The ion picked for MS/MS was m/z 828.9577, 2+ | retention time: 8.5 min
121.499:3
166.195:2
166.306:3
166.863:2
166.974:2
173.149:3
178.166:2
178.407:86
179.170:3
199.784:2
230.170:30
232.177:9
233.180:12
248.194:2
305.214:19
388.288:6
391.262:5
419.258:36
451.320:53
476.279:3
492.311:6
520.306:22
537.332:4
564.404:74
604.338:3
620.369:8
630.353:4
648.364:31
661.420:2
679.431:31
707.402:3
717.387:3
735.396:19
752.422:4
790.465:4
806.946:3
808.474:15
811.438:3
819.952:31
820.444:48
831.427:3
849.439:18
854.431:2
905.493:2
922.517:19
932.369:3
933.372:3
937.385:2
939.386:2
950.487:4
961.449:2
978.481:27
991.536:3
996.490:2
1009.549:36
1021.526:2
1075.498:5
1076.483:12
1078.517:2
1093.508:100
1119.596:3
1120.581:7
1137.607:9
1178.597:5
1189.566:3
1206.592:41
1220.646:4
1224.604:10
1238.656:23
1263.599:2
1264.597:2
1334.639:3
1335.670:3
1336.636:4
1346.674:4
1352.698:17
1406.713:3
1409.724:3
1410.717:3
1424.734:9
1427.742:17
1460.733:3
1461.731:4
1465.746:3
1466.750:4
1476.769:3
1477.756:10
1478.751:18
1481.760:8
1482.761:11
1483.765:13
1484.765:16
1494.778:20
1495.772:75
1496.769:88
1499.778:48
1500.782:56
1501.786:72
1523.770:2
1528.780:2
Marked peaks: whole tag at 305.21, a_1 at 391.26, b_1 at 419.26, y_1 at 451.32, a_2 at 492.31, b_2 at 520.31, y_2 at 564.40, a_3 at 620.37, b_3-H2O at 630.35, b_3 at 648.36, y_3-H2O at 661.42, y_3 at 679.43, a_4 at 707.40, b_4-H2O at 717.39, b_4 at 735.40, y_4-H2O at 790.47, y_4 at 808.47, precursor-H2O++ at 819.95, precursor-NH3++ at 820.44, b_5-H2O at 831.43, b_5 at 849.44, y_5-NH3 at 905.49, y_5 at 922.52, a_6 at 950.49, b_6-NH3 at 961.45, b_6 at 978.48, y_6-H2O at 991.54, y_6 at 1009.55, b_7-H2O at 1075.50, b_7-NH3 at 1076.48, b_7 at 1093.51, y_7-H2O at 1119.60, y_7-NH3 at 1120.58, y_7 at 1137.61, a_8 at 1178.60, b_8-NH3 at 1189.57, b_8 at 1206.59, y_8-H2O at 1220.65, y_8 at 1238.66
Possible sequences:
1) (+304.21)-NTQSNEDLK(+304.21), 99%
Mods: a TMTpro tag on the N-terminus and a TMTpro tag on K9
Molecular formula: C57[13C]14H119N15[15N]4O25
Explained intensity: 50%
Backbone bonds with an ion: 8 of 8
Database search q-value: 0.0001
Source protein: Golgin subfamily A member 2 (GOLGA2, Q08379)
Taxon: Homo sapiens
Order taken from the database: none

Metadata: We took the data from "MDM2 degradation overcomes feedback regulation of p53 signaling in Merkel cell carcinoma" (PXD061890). Sampled organism(s): Homo sapiens. Enzyme used for proteolysis: trypsin. Note that the data were acquired on Orbitrap Fusion Lumos with HCD fragmentation.